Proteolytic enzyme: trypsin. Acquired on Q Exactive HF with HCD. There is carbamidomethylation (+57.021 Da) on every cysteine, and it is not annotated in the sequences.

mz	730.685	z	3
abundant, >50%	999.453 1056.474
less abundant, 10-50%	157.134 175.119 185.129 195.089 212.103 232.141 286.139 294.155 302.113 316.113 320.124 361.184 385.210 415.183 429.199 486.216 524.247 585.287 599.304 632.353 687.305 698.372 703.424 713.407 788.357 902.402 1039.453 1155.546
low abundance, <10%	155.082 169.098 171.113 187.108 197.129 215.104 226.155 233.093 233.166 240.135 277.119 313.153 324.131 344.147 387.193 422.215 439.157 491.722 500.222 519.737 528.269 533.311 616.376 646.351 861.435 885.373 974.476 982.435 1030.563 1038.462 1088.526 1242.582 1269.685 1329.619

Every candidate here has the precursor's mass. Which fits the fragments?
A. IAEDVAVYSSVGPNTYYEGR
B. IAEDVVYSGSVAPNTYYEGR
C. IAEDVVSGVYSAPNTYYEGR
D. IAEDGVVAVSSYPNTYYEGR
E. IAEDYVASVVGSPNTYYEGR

The peptide is IAEDVAVYSSVGPNTYYEGR (A).

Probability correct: 99%
Fragment assignments:
mz,ion
175.119,y1
232.141,y2
361.184,y3
524.247,y4
687.305,y5
788.357,y6
902.402,y7
999.453,y8
1056.474,y9
1155.546,y10
1242.582,y11
1329.619,y12
185.129,b2
429.199,b4
528.269,b5
599.304,b6
698.372,b7
861.435,b8
885.373,y7-NH3
982.435,y8-NH3
491.722,y8-NH3^2
1038.462,y9-H2O
1039.453,y9-NH3
519.737,y9-H2O^2
157.134,a2
155.082,internal-GP
169.098,internal-SV-H2O
171.113,internal-VA
187.108,internal-SV
212.103,internal-PN
215.104,internal-DV
286.139,internal-DVA
313.153,internal-PNT
316.113,internal-AED
344.147,internal-EDV
385.210,internal-DVAV
415.183,internal-AEDV